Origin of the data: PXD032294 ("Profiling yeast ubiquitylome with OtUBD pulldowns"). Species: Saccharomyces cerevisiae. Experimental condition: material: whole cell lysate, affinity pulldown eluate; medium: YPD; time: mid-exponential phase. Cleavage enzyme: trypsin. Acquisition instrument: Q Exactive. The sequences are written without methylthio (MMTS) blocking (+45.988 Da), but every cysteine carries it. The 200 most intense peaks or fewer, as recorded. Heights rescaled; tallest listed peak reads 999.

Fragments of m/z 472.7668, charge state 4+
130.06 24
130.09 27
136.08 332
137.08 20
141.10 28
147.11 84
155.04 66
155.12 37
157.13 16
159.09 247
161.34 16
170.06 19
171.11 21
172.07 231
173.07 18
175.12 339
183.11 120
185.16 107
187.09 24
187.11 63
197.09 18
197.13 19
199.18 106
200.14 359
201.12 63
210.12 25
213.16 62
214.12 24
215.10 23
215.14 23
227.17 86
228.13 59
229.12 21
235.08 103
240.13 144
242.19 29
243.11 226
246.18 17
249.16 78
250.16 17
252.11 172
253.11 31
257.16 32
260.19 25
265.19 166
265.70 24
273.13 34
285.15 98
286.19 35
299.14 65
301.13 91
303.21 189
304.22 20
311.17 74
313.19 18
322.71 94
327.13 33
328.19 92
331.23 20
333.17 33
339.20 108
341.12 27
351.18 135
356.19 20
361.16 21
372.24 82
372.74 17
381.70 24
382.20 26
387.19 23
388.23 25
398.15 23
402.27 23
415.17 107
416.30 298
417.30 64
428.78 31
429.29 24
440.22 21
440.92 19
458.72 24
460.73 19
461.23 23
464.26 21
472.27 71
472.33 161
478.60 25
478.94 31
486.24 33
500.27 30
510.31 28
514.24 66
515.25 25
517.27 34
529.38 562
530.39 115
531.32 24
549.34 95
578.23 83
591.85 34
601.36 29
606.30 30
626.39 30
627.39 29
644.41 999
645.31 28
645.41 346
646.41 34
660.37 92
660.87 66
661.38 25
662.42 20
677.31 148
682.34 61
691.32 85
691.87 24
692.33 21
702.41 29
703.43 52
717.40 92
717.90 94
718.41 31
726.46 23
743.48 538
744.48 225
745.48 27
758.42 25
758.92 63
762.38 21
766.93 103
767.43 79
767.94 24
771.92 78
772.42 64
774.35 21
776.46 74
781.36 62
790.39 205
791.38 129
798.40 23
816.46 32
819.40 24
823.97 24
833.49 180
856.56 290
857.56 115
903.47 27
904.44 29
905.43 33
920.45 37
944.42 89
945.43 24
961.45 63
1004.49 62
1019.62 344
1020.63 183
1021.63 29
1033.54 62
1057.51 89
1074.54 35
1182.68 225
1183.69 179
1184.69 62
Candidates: {"AGNIVNHYYLVDLLKR": 0.99}
Mods: none | Molecular formula: C87H138N24O23 | Error: +0.8 ppm | Cleavages seen: 13 of 15 | Protein match: UDP-N-acetylglucosamine pyrophosphorylase (QRI1, P43123) | Precursor neutral mass: 1887.038 Da | Stretches of unproven order: A1-N3
Peaks accounted for: 175.12 is y1; 303.21 is y2; 416.30 is y3; 529.38 is y4; 265.19 is y4++; 644.41 is y5; 322.71 is y5++; 743.48 is y6; 372.24 is y6++; 856.56 is y7; 428.78 is y7++; 1019.62 is y8; 510.31 is y8++; 1182.68 is y9; 591.85 is y9++; 660.37 is y10++; 717.40 is y11++; 478.60 is y11+++; 766.93 is y12++; 243.11 is b3; 356.19 is b4; 286.19 is y2-NH3; 200.14 is y3-NH3++; 626.39 is y5-H2O; 726.46 is y6-NH3; 758.42 is y12-NH3++; 172.07 is int GN; 185.16 is int IV-CO; 187.11 is int VD-CO; 199.18 is int LL-CO; 201.12 is int DL-CO; 213.16 is int IV; 214.12 is int VN; 215.10 is int VD; 227.17 is int LL; 228.13 is int NI; 229.12 is int DL; 242.19 is int LK; 252.11 is int NH; 273.13 is int HY-CO; 285.15 is int GNI; 299.14 is int YY-CO; 301.13 is int HY; 327.13 is int YY; 351.18 is int VNH; 415.17 is int NHY; 440.22 is int YYL; 464.26 is int IVNH; 514.24 is int VNHY; 578.23 is int NHYY; 136.08 is Y immonium; 137.08 is Y immonium isotope; 173.07 is int GN isotope; 253.11 is int NH isotope; 265.70 is y4++ isotope; 304.22 is y2 isotope; 372.74 is y6++ isotope; 417.30 is y3 isotope; 429.29 is y7++ isotope; 478.94 is y11+++ isotope; 530.39 is y4 isotope; 645.41 is y5 isotope; 646.41 is y5 2nd isotope; 660.87 is y10++ isotope; 661.38 is y10++ 2nd isotope; 717.90 is y11++ isotope; 744.48 is y6 isotope; 745.48 is y6 2nd isotope; 767.43 is y12++ isotope; 767.94 is y12++ 2nd isotope; 857.56 is y7 isotope; 1020.63 is y8 isotope; 1021.63 is y8 2nd isotope; 1183.69 is y9 isotope; 1184.69 is y9 2nd isotope